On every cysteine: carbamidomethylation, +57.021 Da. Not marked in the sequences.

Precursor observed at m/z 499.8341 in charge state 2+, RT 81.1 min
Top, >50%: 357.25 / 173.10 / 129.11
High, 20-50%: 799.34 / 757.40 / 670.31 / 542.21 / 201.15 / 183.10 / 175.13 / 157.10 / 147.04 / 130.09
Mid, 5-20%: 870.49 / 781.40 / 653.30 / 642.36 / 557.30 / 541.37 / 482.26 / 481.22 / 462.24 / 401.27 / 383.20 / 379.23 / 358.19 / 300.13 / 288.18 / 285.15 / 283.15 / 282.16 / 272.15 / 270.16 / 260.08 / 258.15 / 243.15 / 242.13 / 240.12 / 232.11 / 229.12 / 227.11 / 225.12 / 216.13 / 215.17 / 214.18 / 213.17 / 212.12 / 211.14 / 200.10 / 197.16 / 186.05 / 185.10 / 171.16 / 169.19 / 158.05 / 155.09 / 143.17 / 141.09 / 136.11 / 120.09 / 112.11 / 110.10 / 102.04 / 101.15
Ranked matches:
1. KITVSIPLK (prob. 99%)
Modified residues: none; Chemical formula: C47H87N11O12; Calculated monoisotopic mass: 997.6536 Da; Mass error: +0.1 ppm; Intensity explained: 33%; Bond coverage: 6 of 8; From protein: Met repressor (metJ, P0A8U8); Position in protein: 24-32; Species: Escherichia coli; Observed mass: 997.654 Da; Order not shown by the fragments: T3-V4, S5-I6
Peak annotations: 129.11 y1-H2O, 357.25 y3, 147.04 y1, 757.40 y7, 358.19 y3 isotope, 379.23 y7^2, 225.12 b2-NH3, 260.08 y2, 101.15 a1, 243.15 y2-NH3, 557.30 y5, 214.18 a2, 642.36 b6, 870.49 y8

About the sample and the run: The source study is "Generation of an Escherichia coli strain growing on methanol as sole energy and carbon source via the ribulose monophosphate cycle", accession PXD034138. The origin of the sample is Escherichia coli. The proteins underwent trypsin digestion. The instrument in this experiment was Orbitrap Fusion Lumos. The fragment scans are low resolution (about ±0.5 m/z).